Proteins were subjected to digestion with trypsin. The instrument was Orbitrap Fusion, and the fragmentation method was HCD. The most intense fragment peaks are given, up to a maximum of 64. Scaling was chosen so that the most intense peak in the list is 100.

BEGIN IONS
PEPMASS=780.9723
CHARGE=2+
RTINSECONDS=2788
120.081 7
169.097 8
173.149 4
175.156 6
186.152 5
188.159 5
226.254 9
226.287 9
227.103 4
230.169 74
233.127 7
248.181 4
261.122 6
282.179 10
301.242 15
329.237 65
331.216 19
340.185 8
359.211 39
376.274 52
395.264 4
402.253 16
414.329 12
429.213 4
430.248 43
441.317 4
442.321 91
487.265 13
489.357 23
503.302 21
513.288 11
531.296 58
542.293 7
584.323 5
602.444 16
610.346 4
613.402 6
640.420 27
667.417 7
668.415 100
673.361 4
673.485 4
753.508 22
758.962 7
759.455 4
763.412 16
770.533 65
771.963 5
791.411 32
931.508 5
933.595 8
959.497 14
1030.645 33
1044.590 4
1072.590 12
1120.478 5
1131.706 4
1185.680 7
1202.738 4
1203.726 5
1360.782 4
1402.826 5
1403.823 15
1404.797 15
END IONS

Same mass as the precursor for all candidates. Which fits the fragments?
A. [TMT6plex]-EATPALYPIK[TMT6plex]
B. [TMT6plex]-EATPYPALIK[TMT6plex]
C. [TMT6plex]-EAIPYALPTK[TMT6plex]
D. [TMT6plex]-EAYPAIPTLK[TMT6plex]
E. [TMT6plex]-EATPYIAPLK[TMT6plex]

The answer is [TMT6plex]-EATPYPALIK[TMT6plex], option B.

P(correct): 0.99
Identified fragments:
internal PA	169.097
tag ion	230.169
internal PY-CO	233.127
internal PY	261.122
internal PAL	282.179
a1	331.216
b1	359.211
y1	376.274
internal PALI	395.264
a2	402.253
internal PYPA	429.213
b2	430.248
y2	489.357
a3	503.302
b3-H2O	513.288
b3	531.296
internal PYPAL	542.293
y3	602.444
b4-H2O	610.346
y4	673.485
y5-NH3	753.508
a5	763.412
y5	770.533
precursor-H2O^2	771.963
b5	791.411
a7	931.508
y6	933.595
b7	959.497
y7	1030.645
a8	1044.590
b8	1072.590
y8	1131.706
b9	1185.680
y9	1202.738